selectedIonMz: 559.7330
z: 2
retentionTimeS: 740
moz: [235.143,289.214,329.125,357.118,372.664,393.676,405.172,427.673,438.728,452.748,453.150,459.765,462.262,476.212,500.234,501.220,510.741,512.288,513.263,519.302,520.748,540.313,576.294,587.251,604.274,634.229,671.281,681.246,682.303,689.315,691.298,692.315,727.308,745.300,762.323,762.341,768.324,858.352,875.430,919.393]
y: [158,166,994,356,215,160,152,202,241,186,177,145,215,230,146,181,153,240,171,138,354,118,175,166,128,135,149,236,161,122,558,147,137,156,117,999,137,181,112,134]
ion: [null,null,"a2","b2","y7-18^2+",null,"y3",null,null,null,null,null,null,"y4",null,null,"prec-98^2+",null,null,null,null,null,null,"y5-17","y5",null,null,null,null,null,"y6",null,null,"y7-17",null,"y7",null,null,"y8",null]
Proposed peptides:
* Y(+79.97)IASQADDR (prob. 0.99)
Mods: phosphorylation on Y1 | Elemental formula: C43H68N13O20P | Precursor error: +6.5 ppm | Intensity explained: 47% | Bonds covered: 6 of 8 | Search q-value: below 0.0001 | Source protein: Protein HIRA (HIRA, P54198) | Protein positions: 188-196 | Protein's organism: Homo sapiens

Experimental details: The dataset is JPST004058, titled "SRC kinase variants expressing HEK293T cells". organism=Homo sapiens. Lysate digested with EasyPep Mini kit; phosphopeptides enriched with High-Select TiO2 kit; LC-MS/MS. Experimental condition: strain: HEK293T; material: cell lysate; extract: TiO2 phosphopeptide enrichment. The peptides come from proteins digested with trypsin.